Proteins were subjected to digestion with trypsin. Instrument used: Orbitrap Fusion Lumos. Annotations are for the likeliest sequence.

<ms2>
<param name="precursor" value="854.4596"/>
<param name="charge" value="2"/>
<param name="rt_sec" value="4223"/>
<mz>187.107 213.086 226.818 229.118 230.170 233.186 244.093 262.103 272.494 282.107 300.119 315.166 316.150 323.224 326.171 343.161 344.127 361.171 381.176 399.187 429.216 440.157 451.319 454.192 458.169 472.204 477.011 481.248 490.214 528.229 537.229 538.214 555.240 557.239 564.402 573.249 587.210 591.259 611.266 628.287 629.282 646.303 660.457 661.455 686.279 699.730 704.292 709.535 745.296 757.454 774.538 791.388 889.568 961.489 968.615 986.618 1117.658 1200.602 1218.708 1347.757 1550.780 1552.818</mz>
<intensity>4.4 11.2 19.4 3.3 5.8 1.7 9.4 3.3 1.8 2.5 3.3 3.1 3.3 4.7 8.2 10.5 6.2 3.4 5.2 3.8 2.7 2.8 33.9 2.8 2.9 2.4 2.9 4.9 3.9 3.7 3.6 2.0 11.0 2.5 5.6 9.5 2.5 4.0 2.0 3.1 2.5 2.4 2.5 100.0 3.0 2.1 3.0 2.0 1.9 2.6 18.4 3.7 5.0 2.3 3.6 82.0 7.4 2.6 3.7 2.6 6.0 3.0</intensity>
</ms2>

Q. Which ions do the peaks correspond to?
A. internal SV (187.107) | internal PD (213.086) | internal VE (229.118) | b3-H2O (244.093) | b3 (262.103) | internal SVE (316.150) | internal PDL (326.171) | b4-H2O (343.161) | internal MPD (344.127) | b4 (361.171) | y1 (451.319) | b5-H2O (472.204) | b5 (490.214) | y2 (564.402) | b6-H2O (573.249) | b6 (591.259) | y3 (661.455) | b7-H2O (704.292) | y4 (774.538) | y5 (889.568) | y6-H2O (968.615) | y6 (986.618) | y7 (1117.658) | y8 (1218.708) | y9 (1347.757)

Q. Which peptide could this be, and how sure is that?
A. {"SSSVETMPDLPLK[TMTpro]": 0.99}

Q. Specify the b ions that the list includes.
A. b3, b4, b5 and b6.